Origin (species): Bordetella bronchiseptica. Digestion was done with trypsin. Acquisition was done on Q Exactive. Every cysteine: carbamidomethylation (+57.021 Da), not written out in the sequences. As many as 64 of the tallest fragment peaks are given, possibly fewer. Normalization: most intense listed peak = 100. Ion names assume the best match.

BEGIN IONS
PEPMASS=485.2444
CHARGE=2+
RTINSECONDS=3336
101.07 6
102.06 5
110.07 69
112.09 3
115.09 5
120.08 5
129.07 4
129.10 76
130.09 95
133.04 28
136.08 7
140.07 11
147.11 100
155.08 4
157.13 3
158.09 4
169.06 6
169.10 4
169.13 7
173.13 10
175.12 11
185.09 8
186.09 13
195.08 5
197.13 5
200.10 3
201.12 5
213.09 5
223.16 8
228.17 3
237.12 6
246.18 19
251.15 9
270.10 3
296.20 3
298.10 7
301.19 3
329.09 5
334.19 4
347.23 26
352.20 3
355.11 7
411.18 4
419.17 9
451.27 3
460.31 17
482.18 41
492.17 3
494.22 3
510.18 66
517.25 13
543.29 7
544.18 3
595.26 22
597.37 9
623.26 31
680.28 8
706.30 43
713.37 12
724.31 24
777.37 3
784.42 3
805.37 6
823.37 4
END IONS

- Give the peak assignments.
  immonium Q	101.07
immonium H	110.07
y1-H2O	129.10
y1-NH3	130.09
immonium C(cam)	133.04
y1	147.11
int. TV-CO	173.13
a2	185.09
b2-H2O	195.08
int. TV	201.12
b2	213.09
int. HI-CO	223.16
y2-H2O	228.17
y2	246.18
int. HI	251.15
int. CH-CO	270.10
int. CH	298.10
int. HIT-H2O	334.19
y3	347.23
int. HIT	352.20
b3-H2O	355.11
int. CHI	411.18
int. HITV	451.27
y4	460.31
a4	482.18
b4-H2O	492.17
b4	510.18
a5	595.26
y5	597.37
b5	623.26
b6-H2O	706.30
b6	724.31
b7-H2O	805.37
b7	823.37

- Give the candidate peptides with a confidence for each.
  (pyro)-QTCHITVK 0.99